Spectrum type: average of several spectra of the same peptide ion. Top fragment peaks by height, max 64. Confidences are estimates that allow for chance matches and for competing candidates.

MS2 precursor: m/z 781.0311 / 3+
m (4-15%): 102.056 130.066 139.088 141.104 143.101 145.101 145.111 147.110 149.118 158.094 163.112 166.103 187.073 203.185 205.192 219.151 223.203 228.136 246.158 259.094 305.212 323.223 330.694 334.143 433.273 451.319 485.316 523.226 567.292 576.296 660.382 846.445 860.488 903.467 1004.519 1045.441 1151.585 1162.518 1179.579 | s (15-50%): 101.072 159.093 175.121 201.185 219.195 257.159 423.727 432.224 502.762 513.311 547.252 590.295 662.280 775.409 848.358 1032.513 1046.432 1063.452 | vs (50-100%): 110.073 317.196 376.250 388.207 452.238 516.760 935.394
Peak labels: imm Q 101.072, imm E 102.056, imm H 110.073, y1-NH3+ 158.094, imm W 159.093, y1+ 175.121, int(DA) 187.073, int(VQ) 228.136, y2+ 246.158, b2++ 257.159, intact tag 305.212, y3+ 317.196, b3++ 330.694, int(FDA) 334.143, b1+ 376.250, b4++ 388.207, b5++ 423.727, y4+ 432.224, b6++ 452.238, a2+ 485.316, b2+ 513.311, b7++ 516.760, y9-H2O++ 523.226, y5+ 547.252, b8++ 590.295, b3+ 660.382, y6+ 662.280, b4+ 775.409, b5+ 846.445, y7+ 848.358, b6+ 903.467, y8+ 935.394, a7+ 1004.519, b7+ 1032.513, y9-H2O+ 1045.441, y9-NH3+ 1046.432, y9+ 1063.452, a8+ 1151.585, y10+ 1162.518, b8+ 1179.579
Sequence: (itraq8)-AHFDAGEFVQSWDDDAAR, probability 99%
Modified residues: an iTRAQ 8-plex tag on the N-terminus | Chemical formula: C96[13C]7H145N28[15N]O34 | Theoretical neutral mass: 2340.0714 Da | Matched intensity: 81% | Bond coverage: 17 of 17 | Organism: Escherichia coli | Order taken from the database: none

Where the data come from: Derived from Escherichia coli. Dissociation method: HCD.